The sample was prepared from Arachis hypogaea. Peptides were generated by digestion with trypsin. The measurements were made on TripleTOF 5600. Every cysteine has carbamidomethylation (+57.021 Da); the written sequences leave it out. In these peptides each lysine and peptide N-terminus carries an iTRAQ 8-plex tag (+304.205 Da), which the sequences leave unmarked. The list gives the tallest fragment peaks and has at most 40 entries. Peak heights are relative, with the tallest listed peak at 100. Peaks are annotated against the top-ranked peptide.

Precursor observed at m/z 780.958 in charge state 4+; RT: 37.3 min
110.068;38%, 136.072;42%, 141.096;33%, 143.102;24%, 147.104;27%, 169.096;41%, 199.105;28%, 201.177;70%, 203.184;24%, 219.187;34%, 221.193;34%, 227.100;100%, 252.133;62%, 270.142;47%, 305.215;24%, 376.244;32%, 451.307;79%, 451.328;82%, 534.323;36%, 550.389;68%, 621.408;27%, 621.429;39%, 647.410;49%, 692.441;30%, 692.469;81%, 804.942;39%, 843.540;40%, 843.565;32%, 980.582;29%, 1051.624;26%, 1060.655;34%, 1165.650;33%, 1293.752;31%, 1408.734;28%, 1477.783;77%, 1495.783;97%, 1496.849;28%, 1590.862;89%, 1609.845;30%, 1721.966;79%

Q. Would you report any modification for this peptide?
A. The answer is no.

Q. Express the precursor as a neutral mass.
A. 3119.803 Da; that is (m/z − 1.00728) times 4.

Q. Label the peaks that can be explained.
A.
  110.068 immonium H
  169.096 internal-PA
  305.215 whole tag
  376.244 b1+
  534.323 b3+
  550.389 y2+
  621.429 y3+
  647.410 b4+
  692.469 y4+
  804.942 b13++
  843.540 b6+
  980.582 b7+
  1051.624 b8+
  1060.655 y8+
  1165.650 b9+
  1408.734 b11+
  1477.783 b12-H2O+
  1495.783 b12+
  1590.862 b13-H2O+
  1721.966 b14+

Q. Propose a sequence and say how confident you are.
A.
  ATGLPVHANENSIIPEIPATVAAVK | secure

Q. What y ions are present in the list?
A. y2, y3, y4 and y8.